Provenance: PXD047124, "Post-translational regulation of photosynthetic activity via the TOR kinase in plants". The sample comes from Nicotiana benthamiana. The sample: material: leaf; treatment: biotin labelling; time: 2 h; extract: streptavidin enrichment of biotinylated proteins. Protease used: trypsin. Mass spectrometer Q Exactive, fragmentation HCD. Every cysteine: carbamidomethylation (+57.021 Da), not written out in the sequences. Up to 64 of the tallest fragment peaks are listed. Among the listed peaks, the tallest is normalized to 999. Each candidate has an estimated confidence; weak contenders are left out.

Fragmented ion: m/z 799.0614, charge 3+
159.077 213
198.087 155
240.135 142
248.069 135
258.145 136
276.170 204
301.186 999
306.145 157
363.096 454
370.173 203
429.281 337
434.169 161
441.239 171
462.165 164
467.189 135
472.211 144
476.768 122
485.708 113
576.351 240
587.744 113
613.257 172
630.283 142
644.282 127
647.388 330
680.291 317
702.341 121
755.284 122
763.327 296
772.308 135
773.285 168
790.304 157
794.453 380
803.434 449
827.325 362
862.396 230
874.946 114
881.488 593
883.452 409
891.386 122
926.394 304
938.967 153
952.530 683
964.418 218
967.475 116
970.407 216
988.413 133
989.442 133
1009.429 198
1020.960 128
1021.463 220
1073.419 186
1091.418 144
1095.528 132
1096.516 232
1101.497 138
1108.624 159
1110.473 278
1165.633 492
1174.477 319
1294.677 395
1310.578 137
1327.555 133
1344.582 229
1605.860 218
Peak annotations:
y3 +PGK 301.19
y4 +K 429.28
y5 +F 576.35
y6 +A 647.39
y7 +F 794.45
y8 +S 881.49
y9 +A 952.53
y9^2 476.77
y11 +GV 1108.62
y12 +G 1165.63
y13 +E 1294.68
y16 +PTI 1605.86
y16^2 803.43
y17^2 +C 883.45
b2 +GT 159.08
b7 630.28
b8 +C 790.30
b10 +PT 988.41
b11 +I 1101.50
b14 +EGG 1344.58
b22^2 1096.52
y17-NH3^2 874.95
y18-NH3^2 938.97
b3-H2O 198.09
b5-H2O 370.17
b7-NH3 613.26
b8-H2O 772.31
b8-NH3 773.29
b10-H2O 970.41
b14-NH3 1327.56
int VAS-H2O 240.14
int VAS 258.15
int FK 276.17
int ASF 306.15
Hits:
1. GTGTANQCPTIEGGVASFAFKPGK	high, 99%
Modifications: only the fixed ones
Error: -0.6 ppm
Matched intensity: 61%
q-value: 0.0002
Observed mass: 2394.162 Da
Order not fixed by the main ion series: G1-T2, G3-Q7, P9-T10, G23-K24